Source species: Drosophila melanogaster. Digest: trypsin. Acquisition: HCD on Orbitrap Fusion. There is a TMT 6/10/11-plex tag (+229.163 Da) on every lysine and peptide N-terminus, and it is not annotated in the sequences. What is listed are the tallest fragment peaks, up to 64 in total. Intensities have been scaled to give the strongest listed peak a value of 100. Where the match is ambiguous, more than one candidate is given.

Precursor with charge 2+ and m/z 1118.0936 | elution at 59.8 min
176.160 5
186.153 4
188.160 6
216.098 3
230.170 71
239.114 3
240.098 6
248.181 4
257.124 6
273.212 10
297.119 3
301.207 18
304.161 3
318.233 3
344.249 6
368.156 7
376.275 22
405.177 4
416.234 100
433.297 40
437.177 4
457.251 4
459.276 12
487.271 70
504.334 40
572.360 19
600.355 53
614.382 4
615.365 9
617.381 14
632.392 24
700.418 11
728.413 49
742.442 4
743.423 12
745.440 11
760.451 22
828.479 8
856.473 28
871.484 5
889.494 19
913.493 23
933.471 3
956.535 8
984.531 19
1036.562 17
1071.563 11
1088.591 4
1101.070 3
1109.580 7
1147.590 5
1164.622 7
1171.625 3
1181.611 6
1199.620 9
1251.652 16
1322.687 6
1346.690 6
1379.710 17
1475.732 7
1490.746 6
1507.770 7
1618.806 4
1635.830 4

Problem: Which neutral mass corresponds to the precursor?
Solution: 2234.173 Da; that is (m/z − 1.00728) times 2.

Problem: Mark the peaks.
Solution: 376.275 is y1; 433.297 is y2; 504.334 is y3; 632.392 is y4; 760.451 is y5; 889.494 is y6; 1036.562 is y7; 1164.622 is y8; 1251.652 is y9; 1322.687 is y10; 1379.710 is y11; 1507.770 is y12; 1635.830 is y13; 301.207 is b1; 416.234 is b2; 487.271 is b3; 600.355 is b4; 728.413 is b5; 856.473 is b6; 913.493 is b7; 984.531 is b8; 1071.563 is b9; 1199.620 is b10; 1346.690 is b11; 1475.732 is b12; 614.382 is y4-18; 615.365 is y4-17; 743.423 is y5-17; 871.484 is y6-18; 1147.590 is y8-17; 1490.746 is y12-17; 1618.806 is y13-17; 1181.611 is b10-18; 273.212 is a1; 459.276 is a3; 572.360 is a4; 700.418 is a5; 828.479 is a6; 956.535 is a8; 1171.625 is a10; 1109.580 is prec-17^2; 216.098 is int(SQ); 257.124 is int(QQ); 405.177 is int(QFE); 230.170 is tag ion

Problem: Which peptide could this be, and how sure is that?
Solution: ADALQQGASQFEQQAGK
Estimated probability: 99%

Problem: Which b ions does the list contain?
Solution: b1, b2, b3, b4, b5, b6, b7, b8, b9, b10, b11 and b12.

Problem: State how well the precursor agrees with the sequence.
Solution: A theoretical m/z of 1118.0921 puts the error at +1.3 ppm.

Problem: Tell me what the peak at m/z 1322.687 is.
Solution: The peak at m/z 1322.687 comes from y10, that is, the last 10 residues (ASQFEQQAGK), charge 1+.

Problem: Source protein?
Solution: Neuronal synaptobrevin (nSyb, Q9W0C1), residues 77 to 93 (not unique: other genes encoding it, 1).